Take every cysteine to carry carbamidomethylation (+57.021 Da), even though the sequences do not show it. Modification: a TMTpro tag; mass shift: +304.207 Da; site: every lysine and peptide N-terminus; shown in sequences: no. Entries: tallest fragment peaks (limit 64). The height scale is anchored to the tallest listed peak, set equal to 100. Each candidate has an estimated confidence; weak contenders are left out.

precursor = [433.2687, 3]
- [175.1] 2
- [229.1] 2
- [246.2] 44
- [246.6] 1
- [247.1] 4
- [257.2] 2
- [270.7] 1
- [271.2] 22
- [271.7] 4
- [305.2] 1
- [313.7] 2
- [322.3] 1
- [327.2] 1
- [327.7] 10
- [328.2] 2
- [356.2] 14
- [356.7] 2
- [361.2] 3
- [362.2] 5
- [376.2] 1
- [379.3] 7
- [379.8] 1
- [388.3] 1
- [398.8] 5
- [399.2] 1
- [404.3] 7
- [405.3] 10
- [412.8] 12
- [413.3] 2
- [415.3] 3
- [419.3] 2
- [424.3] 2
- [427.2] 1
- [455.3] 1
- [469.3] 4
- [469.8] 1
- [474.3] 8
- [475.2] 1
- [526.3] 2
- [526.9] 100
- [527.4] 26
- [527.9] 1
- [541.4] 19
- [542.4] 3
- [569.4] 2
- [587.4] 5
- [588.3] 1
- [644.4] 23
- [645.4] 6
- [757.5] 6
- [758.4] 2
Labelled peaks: 246.2 (y2), 271.2 (b2(2+)), 327.7 (b3(2+)), 356.2 (b4(2+)), 361.2 (y3), 379.3 (y7(2+)), 404.3 (b1), 412.8 (b5(2+)), 469.3 (b6(2+)), 474.3 (y4), 475.2 (y4 iso1), 526.9 (b7(2+)), 541.4 (b2), 542.4 (b2 iso1), 587.4 (y5), 588.3 (y5 iso1), 644.4 (y6), 645.4 (y6 iso1), 757.5 (y7), 758.4 (y7 iso1)
Possible peptides:
- VHLGLLDAR - near certain, 99%
Modifications: only the fixed ones
Bonds covered: 7 of 8
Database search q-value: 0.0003

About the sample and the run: The sample comes from Streptomyces formicae. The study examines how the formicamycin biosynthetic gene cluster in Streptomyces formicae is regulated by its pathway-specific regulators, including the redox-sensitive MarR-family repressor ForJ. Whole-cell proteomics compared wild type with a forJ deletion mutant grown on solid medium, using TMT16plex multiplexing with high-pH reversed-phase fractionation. Recorded for this sample: material: whole-cell biomass; medium: SFM agar; time: 5 days growth. Proteins were digested with trypsin. MS instrument: Orbitrap Eclipse | fragmentation: CID. Fragment m/z values are accurate only to about 0.5.